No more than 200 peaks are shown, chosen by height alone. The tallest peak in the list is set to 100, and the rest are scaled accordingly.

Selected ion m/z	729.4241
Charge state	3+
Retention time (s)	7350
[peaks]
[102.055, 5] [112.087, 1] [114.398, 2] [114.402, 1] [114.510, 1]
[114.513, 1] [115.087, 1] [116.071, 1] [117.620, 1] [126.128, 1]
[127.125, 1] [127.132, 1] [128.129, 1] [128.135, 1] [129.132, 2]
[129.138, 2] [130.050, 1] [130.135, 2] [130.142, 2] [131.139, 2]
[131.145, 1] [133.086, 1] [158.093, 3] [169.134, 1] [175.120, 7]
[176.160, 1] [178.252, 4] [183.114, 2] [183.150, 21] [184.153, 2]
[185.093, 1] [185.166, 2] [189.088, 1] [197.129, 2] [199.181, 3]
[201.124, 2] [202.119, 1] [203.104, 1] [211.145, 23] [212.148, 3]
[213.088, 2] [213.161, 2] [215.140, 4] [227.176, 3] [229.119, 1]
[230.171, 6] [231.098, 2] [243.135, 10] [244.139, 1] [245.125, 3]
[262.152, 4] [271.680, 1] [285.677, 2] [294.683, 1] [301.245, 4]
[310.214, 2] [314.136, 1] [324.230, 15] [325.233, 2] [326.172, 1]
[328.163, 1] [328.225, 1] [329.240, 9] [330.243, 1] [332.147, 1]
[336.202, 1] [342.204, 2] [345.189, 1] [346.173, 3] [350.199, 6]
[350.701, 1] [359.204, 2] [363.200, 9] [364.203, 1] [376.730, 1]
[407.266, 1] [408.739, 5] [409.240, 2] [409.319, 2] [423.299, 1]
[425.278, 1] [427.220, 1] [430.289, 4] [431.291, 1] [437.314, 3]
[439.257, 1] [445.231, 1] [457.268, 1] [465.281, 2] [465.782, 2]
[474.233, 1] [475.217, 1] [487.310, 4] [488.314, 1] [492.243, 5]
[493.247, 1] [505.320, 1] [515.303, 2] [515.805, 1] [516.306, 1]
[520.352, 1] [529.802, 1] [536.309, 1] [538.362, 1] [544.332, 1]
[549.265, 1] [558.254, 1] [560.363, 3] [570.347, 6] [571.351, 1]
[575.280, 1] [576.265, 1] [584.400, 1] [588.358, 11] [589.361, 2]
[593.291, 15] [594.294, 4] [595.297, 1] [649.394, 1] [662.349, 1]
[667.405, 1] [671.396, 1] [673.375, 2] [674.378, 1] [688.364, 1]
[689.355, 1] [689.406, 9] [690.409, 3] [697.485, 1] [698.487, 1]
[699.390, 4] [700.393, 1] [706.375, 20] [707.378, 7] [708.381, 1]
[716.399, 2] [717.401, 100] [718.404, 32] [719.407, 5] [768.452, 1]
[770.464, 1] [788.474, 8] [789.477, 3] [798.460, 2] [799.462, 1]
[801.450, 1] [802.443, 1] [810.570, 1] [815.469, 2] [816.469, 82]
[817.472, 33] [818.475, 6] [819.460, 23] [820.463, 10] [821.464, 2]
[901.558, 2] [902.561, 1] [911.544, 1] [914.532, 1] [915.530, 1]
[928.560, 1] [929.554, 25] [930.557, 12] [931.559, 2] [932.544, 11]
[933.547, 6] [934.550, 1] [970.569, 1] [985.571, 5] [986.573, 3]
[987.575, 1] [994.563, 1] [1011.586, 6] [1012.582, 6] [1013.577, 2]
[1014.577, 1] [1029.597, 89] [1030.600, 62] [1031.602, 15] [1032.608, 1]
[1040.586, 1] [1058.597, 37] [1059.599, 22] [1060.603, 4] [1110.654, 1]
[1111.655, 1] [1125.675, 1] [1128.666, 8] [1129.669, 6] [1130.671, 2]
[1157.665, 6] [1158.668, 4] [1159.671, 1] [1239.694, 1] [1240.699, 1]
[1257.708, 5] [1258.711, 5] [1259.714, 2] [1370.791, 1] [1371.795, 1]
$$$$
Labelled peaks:
175.120	y1
262.152	y2
363.200	y3
492.243	y4
593.291	y5
706.375	y6
819.460	y7
932.544	y8
1029.597	y9
515.303	y9++
1128.666	y10
1257.708	y11
1370.791	y12
329.240	b1
430.289	b2
487.310	b3
588.358	b4
717.401	b5
816.469	b6
929.554	b7
1058.597	b8
1157.665	b9
158.093	y1-NH3
244.139	y2-H2O
245.125	y2-NH3
345.189	y3-H2O
346.173	y3-NH3
474.233	y4-H2O
475.217	y4-NH3
575.280	y5-H2O
576.265	y5-NH3
688.364	y6-H2O
689.355	y6-NH3
801.450	y7-H2O
914.532	y8-H2O
1011.586	y9-H2O
1110.654	y10-H2O
1239.694	y11-H2O
570.347	b4-H2O
699.390	b5-H2O
798.460	b6-H2O
911.544	b7-H2O
1040.586	b8-H2O
301.245	a1
560.363	a4
689.406	a5
788.474	a6
901.558	a7
1030.600	a8
1129.669	a9
169.134	internal-VP-CO
183.150	internal-PL-CO
185.166	internal-VL-CO
189.088	internal-TS
197.129	internal-VP
199.181	internal-LL-CO
201.124	internal-EV-CO
203.104	internal-TE-CO
211.145	internal-PL
213.088	internal-TE-H2O
213.161	internal-VL
215.140	internal-LT
227.176	internal-LL
229.119	internal-EV
231.098	internal-TE
243.135	internal-LE
310.214	internal-VPL
314.136	internal-TET-H2O
324.230	internal-PLL
326.172	internal-EVP
328.225	internal-LLT
332.147	internal-TET
342.204	internal-EVL
423.299	internal-VPLL
437.314	internal-PLLL
439.257	internal-LEVP
445.231	internal-LTET
457.268	internal-LLTE
538.362	internal-PLLLT
667.405	internal-PLLLTE
102.055	immonium E
112.087	immonium R-NH3
230.171	whole tag
126.128	reporter ion
127.125	reporter ion
127.132	reporter ion
128.129	reporter ion
128.135	reporter ion
129.132	reporter ion
129.138	reporter ion
130.135	reporter ion
130.142	reporter ion
131.139	reporter ion
131.145	reporter ion
184.153	internal-PL-CO 13C
212.148	internal-PL 13C
325.233	internal-PLL 13C
330.243	b1 13C
364.203	y3 13C
431.291	b2 13C
488.314	b3 13C
493.247	y4 13C
515.805	y9++ 13C
516.306	y9++ 13C2
571.351	b4-H2O 13C
589.361	b4 13C
594.294	y5 13C
595.297	y5 13C2
690.409	a5 13C
700.393	b5-H2O 13C
707.378	y6 13C
708.381	y6 13C2
718.404	b5 13C
719.407	b5 13C2
789.477	a6 13C
799.462	b6-H2O 13C
817.472	b6 13C
818.475	b6 13C2
820.463	y7 13C
821.464	y7 13C2
902.561	a7 13C
915.530	y8-H2O 13C
930.557	b7 13C
931.559	b7 13C2
933.547	y8 13C
934.550	y8 13C2
1012.582	y9-H2O 13C
1013.577	y9-H2O 13C2
1014.577	y9-H2O 13C3
1031.602	a8 13C
1032.608	a8 13C2
1059.599	b8 13C
1060.603	b8 13C2
1111.655	y10-H2O 13C
1130.671	a9 13C
1158.668	b9 13C
1159.671	b9 13C2
1240.699	y11-H2O 13C
1258.711	y11 13C
1259.714	y11 13C2
1371.795	y12 13C
Top hit: [TMT6plex]-VTGTEVLEVPLLLTETSR (0.99)
Chemical formula: C94[13C]4H169N22[15N]O32 | Calculated monoisotopic mass: 2185.2409 Da | Cleavages seen: 17 of 17 | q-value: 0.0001 | Protein match: Histidinol-phosphate aminotransferase (hisC, B8FP20) | Neutral mass: 2185.250 Da | Order not shown by the fragments: none

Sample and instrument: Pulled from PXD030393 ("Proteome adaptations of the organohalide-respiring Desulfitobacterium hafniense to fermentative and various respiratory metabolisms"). Derived from Desulfitobacterium hafniense DCB-2. Recorded for this sample: strain: DCB-2; material: cells; extract: OFF-Gel peptide fraction; fraction: 01. Enzymatic digestion was performed using trypsin. The instrument was Orbitrap Fusion Lumos, and the fragmentation method was HCD.